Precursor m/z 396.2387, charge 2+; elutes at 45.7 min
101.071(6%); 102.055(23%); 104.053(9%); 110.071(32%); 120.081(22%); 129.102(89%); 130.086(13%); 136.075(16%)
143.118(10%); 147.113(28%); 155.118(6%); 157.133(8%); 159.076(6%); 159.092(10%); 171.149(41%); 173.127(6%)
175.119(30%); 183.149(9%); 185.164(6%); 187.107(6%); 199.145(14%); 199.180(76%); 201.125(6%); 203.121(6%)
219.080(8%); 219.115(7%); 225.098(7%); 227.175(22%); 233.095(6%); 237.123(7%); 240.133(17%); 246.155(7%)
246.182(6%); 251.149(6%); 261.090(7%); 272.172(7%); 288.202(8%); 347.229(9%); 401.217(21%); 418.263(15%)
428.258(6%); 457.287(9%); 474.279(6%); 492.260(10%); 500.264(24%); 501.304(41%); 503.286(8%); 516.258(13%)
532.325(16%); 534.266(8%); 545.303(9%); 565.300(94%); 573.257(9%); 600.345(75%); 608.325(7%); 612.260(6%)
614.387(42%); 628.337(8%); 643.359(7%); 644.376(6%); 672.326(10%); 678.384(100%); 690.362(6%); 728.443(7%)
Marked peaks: 147.113 (y1), 246.182 (y2), 347.229 (y3), 418.263 (y4), 565.300 (y5), 678.384 (y6), 227.175 (b2), 129.102 (y1-H2O), 130.086 (y1-NH3), 201.125 (y4-NH3^2), 501.304 (y5-CH4SO), 614.387 (y6-CH4SO), 199.180 (a2), 104.053 (immonium M)
Assignment: ILM(ox)ATVK
Confidence: near certain, 99%
Elemental formula: C35H66N8O10S
Error: +0.7 ppm
Bond coverage: 6 of 6
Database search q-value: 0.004
Precursor neutral mass: 790.463 Da

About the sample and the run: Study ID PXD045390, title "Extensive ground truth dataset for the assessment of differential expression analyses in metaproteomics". enzyme=trypsin. Setup: Orbitrap Exploris 480, HCD.